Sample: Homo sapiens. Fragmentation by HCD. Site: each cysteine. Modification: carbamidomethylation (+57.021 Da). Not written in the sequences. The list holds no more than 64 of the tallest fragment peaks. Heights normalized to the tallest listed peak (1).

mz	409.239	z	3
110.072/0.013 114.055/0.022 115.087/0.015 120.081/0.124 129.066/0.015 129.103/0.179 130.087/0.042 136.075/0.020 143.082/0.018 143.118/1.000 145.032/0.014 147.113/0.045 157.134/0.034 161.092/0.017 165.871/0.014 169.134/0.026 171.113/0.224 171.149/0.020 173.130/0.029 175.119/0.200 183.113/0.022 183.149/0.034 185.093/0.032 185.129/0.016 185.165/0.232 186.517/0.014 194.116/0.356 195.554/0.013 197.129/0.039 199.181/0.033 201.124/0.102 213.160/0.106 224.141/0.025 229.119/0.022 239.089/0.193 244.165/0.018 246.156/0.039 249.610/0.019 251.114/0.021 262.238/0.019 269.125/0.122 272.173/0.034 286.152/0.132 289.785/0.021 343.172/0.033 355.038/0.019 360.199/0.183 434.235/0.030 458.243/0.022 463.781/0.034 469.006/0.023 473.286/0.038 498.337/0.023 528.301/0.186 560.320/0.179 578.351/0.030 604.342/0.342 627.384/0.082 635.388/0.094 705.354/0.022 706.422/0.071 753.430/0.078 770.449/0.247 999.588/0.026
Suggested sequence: AVERPLSLNAR
Estimated probability: 99%
Alternatives: n/a
Matched intensity: 50% | Bonds covered: 8 of 10 | Protein match: Exosome complex component RRP40 (EXOSC3, Q9NQT5) | Location: 48-58 | Organism: Homo sapiens | Measured neutral mass: 1224.695 Da
What each peak is: 175.12 [y1+]; 246.16 [y2+]; 360.20 [y3+]; 473.29 [y4+]; 560.32 [y5+]; 770.45 [y7+]; 463.78 [y8++]; 528.30 [y9++]; 171.11 [b2+]; 753.43 [b7+]; 343.17 [y3-NH3+]; 143.12 [a2+]; 173.13 [internal LS-CO]; 183.11 [internal LS-H2O]; 201.12 [internal LS]; 229.12 [internal VE]; 286.15 [internal ER]